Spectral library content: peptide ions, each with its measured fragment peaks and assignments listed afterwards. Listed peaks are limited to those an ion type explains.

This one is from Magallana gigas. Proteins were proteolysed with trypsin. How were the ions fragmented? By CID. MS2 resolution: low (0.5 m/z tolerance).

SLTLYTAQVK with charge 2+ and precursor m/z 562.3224
201.08	47	b2
229.26	21	y2-NH3
302.12	36	b3
374.38	31	y3
397.18	70	b4-H2O
415.27	46	b4
445.45	54	y4
546.36	117	y5
547.21	21	y5 M+1
553.29	999	prec-H2O²⁺
661.38	34	b6-H2O
709.43	232	y6
710.56	21	y6 M+1
822.54	83	y7
878.35	29	b8
923.48	186	y8
924.61	15	y8 M+1
977.47	62	b9
Confidence: near certain

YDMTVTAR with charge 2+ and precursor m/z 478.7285
175.22	76	y1
246.21	43	y2
251.15	95	a2
279.13	256	b2
347.26	351	y3
410.14	63	b3
446.30	402	y4
447.37	54	y4 M+1
469.85	999	prec-H2O²⁺
493.29	72	b4-H2O
511.12	108	b4
547.43	399	y5
610.31	131	b5
678.45	689	y6
782.43	31	b7
793.39	52	y7
Confidence: near certain

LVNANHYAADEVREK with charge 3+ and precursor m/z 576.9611
185.19	24	a2
213.14	25	b2
276.25	26	y2
330.74	22	y5²⁺
506.56	132	y13³⁺
531.31	35	y4
541.06	42	y9²⁺
609.36	23	y10²⁺
666.56	50	y11²⁺
701.90	74	y12²⁺
759.13	999	y13²⁺
792.18	46	b14²⁺
808.65	67	y14²⁺
Confidence: near certain